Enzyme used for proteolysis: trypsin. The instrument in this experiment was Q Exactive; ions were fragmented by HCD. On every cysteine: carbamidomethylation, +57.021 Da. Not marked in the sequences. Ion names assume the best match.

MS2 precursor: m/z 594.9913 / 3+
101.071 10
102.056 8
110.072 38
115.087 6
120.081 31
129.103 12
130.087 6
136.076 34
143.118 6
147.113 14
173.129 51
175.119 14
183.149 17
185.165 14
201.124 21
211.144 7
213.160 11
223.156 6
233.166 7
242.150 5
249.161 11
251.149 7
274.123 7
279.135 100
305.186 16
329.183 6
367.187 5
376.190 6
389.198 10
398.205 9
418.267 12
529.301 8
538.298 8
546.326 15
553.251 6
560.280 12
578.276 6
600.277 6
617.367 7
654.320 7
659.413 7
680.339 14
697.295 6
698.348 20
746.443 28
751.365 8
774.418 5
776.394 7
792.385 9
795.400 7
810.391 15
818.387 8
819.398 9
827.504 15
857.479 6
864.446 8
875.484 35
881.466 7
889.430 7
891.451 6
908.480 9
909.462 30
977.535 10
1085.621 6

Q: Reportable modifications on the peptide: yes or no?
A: Nope.

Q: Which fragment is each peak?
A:
a2	173.129
H immonium	110.072
y8	875.484
y7	746.443
b2	201.124
b7	698.348
y3	305.186
y5	546.326
b7-H2O	680.339
y1	147.113
y1-H2O	129.103
y4	418.267
b8-H2O^2	389.198
Q immonium	101.071
b8^2	398.205
b9	908.480
E immonium	102.056
y5-NH3	529.301
y6	659.413
b8	795.400
y1-NH3	130.087
y8-H2O	857.479
y10	1085.621
int(SLQ)	329.183

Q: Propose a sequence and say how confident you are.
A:
#1 SLTGHTTPIESLQISAK	high

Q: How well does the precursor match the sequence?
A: The error is -0.1 ppm relative to the theoretical m/z of 594.9914.

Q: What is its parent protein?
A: Katanin p80 WD40 repeat-containing subunit B1 (KATNB1, Q5ZIU8, Gallus gallus), residues 58 to 74.